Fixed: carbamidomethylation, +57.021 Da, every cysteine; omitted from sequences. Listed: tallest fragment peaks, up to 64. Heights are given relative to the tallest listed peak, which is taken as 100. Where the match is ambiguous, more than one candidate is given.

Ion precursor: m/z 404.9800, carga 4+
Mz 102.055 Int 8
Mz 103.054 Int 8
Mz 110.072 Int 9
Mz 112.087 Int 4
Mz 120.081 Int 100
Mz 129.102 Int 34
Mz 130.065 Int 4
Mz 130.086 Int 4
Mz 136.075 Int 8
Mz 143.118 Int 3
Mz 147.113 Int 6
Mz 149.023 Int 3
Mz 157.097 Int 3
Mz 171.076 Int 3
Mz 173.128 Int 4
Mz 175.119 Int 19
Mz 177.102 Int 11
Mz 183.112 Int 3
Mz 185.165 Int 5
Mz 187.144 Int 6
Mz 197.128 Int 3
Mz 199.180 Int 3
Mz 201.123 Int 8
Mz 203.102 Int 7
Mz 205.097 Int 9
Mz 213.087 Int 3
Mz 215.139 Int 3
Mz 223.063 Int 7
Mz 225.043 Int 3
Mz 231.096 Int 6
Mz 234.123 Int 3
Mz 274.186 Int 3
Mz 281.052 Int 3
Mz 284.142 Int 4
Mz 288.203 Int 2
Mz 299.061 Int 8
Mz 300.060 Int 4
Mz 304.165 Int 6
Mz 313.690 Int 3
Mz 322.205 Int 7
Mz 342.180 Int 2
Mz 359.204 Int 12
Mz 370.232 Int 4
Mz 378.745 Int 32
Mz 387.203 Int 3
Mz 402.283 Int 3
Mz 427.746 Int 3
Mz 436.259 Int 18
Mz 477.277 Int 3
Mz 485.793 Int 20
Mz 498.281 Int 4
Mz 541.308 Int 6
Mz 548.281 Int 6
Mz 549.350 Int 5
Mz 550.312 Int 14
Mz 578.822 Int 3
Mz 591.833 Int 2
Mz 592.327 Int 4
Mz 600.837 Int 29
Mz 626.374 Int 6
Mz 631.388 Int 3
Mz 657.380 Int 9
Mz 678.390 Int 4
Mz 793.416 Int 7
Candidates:
#1 FGVITEVDIKRPSR, probability 90%
PTMs: none; Elemental formula: C72H121N21O21; Theoretical neutral mass: 1615.9046 Da; Precursor error: -8.5 ppm; Intensity explained: 73%; Source protein: RNA-binding protein 15 (RBM15, Q96T37); Position in protein: 397-410; Taxon: Homo sapiens; Precursor neutral mass: 1615.891 Da; Order not fixed by the main ion series: F1-G2, K10-R11
What each peak is:
y1: 175.119
y3: 359.204
y5²⁺: 322.205
y5³⁺: 215.139
y6²⁺: 378.745
y7²⁺: 436.259
y8²⁺: 485.793
y9²⁺: 550.312
y10²⁺: 600.837
y11²⁺: 657.380
b2: 205.097
b3: 304.165
b12²⁺: 678.390
y3-NH3: 342.180
y4-NH3: 498.281
y5-NH3: 626.374
y5-NH3²⁺: 313.690
y6-NH3²⁺: 370.232
y7-NH3²⁺: 427.746
y8-NH3²⁺: 477.277
y9-H2O²⁺: 541.308
y10-H2O²⁺: 591.833
y10-NH3²⁺: 592.327
a2: 177.102
GV-CO internal: 129.102
GV internal: 157.097
TE-CO internal: 203.102
TE-H2O internal: 213.087
TE internal: 231.096
imm(E): 102.055
imm(R-NH3): 112.087
imm(F): 120.081

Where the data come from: Sampled organism(s): Homo sapiens. Experimental condition: material: fibroblast cells; treatment: interleukin 1-beta; extract: nuclear protein fraction; method: data-dependent LC-MS/MS, Q Exactive, label-free. The peptides come from proteins digested with trypsin. Precursors were fragmented using HCD.